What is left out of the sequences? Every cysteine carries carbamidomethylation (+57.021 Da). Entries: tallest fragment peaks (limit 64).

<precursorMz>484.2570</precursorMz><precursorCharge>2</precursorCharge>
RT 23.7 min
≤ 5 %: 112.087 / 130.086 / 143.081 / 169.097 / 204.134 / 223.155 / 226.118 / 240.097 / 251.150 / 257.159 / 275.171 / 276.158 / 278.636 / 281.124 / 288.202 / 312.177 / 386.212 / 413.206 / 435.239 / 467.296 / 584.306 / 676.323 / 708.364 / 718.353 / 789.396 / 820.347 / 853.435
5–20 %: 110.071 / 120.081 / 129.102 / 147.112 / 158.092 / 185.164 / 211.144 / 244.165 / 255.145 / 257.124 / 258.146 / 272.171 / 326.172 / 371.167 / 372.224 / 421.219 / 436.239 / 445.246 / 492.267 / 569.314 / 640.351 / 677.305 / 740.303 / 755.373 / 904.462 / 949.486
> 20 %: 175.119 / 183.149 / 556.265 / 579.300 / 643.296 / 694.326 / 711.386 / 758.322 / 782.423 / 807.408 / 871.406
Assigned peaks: nothing assigned
Likeliest peptide: unassigned

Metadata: Experimental condition: organism: Cuerna striata; material: spermatostyles (pooled from several males); extract: SDS-PAGE gel slice, in-gel tryptic digest; fraction: gel slice 2. The proteins underwent trypsin digestion. The mass spectrometer used for acquisition was Orbitrap Fusion Lumos.